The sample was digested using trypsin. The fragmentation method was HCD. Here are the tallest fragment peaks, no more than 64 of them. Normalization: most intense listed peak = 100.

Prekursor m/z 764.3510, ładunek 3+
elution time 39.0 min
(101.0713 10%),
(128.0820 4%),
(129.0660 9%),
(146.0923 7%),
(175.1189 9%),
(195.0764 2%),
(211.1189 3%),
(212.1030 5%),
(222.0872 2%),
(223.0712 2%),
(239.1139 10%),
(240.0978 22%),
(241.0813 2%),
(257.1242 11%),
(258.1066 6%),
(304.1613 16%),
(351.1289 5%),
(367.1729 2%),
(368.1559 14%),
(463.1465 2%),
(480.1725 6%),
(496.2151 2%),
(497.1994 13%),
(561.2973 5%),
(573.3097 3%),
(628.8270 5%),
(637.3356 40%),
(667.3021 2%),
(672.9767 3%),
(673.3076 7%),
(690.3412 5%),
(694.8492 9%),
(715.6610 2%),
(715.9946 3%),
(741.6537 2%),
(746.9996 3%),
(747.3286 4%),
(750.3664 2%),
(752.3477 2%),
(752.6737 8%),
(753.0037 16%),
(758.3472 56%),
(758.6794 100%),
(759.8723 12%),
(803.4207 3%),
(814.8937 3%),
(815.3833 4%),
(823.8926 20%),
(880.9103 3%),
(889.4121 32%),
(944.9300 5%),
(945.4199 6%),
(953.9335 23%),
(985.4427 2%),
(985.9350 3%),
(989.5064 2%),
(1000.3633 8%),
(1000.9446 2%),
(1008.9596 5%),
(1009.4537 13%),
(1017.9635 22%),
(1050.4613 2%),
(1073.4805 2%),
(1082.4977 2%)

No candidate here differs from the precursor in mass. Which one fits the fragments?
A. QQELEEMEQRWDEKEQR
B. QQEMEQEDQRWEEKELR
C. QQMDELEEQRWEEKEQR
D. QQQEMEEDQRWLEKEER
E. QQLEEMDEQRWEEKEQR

QQQEMEEDQRWLEKEER, choice D.

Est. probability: 99%
Matched peaks:
  758.6794 parent-NH3(3+)
  758.3472 parent-H2O(3+)
  637.3356 y9(2+)
  889.4121 y13(2+)
  953.9335 y14(2+)
  1017.9635 y15(2+)
  240.0978 b2-NH3
  823.8926 y12(2+)
  304.1613 y2
  368.1559 b3-NH3
  497.1994 b4-NH3
  1009.4537 y15-NH3(2+)
  257.1242 b2
  101.0713 a1
  239.1139 b2-H2O
  175.1189 y1
  694.8492 y10(2+)
  1000.3633 b8-H2O
  945.4199 y14-NH3(2+)
  258.1066 int QE
  628.8270 y9-NH3(2+)
  690.3412 y5
  561.2973 y4
  944.9300 y14-H2O(2+)
  1008.9596 y15-H2O(2+)
  815.3833 y12-NH3(2+)
  985.9350 b15-NH3(2+)
  814.8937 y12-H2O(2+)
  573.3097 y8(2+)
  803.4207 y6
  989.5064 y7
  985.4427 b15-H2O(2+)
  367.1729 b3-H2O
  750.3664 y11-H2O(2+)
  496.2151 b4-H2O
  1050.4613 b16-NH3(2+)
  1073.4805 y16-NH3(2+)